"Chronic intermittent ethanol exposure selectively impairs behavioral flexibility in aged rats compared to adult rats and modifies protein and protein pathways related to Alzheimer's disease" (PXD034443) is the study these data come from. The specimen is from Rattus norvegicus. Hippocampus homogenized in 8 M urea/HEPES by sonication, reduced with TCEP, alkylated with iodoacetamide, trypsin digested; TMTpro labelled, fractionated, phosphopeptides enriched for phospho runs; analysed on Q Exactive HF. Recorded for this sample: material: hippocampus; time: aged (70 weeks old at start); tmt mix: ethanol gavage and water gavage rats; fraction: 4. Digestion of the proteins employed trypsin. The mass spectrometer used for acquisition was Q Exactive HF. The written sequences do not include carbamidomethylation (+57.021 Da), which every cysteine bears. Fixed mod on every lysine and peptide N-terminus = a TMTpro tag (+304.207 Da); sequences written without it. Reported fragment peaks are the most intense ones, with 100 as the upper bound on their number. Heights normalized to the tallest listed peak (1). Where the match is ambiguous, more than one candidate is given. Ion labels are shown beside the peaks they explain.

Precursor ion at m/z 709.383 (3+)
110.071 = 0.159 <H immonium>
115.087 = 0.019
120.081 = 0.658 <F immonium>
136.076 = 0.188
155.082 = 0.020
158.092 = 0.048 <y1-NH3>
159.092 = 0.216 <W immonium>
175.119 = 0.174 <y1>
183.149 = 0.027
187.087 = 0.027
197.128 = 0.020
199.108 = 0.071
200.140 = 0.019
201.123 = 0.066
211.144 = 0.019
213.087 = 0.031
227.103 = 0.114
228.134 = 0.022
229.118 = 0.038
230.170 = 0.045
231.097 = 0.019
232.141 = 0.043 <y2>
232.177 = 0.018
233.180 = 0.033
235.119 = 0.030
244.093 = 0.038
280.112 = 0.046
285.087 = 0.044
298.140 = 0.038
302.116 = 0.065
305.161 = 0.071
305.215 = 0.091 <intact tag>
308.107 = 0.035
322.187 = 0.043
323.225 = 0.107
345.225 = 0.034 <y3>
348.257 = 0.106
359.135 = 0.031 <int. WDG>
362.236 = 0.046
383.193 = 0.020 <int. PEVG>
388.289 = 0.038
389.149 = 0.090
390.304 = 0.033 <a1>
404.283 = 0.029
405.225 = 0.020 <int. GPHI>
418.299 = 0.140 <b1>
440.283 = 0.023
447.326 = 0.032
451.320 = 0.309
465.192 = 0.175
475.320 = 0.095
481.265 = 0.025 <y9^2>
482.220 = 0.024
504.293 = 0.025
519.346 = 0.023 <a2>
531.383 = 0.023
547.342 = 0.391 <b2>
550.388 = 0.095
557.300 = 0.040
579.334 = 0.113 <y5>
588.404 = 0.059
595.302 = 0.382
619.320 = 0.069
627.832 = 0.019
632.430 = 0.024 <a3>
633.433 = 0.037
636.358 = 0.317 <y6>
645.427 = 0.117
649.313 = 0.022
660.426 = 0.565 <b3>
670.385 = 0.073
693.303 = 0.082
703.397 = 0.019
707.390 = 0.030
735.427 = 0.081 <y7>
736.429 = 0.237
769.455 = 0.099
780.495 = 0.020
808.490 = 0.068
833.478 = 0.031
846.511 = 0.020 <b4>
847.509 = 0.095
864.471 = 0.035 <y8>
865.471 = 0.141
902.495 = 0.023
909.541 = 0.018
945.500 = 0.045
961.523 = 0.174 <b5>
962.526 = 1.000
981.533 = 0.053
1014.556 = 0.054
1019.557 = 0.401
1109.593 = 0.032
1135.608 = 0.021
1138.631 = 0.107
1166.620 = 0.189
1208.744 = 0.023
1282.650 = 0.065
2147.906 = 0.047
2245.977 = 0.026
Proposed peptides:
1. LEIWDGFPEVGPHIGR	99%
Elemental formula: C93[13C]7H149N23[15N]2O26; Calculated monoisotopic mass: 2125.1281 Da; Share of listed intensity explained: 36%; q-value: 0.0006; From protein: Neuropilin-1 (Nrp1, Q9QWJ9); Residues: 211-226; Measured neutral mass: 2125.127 Da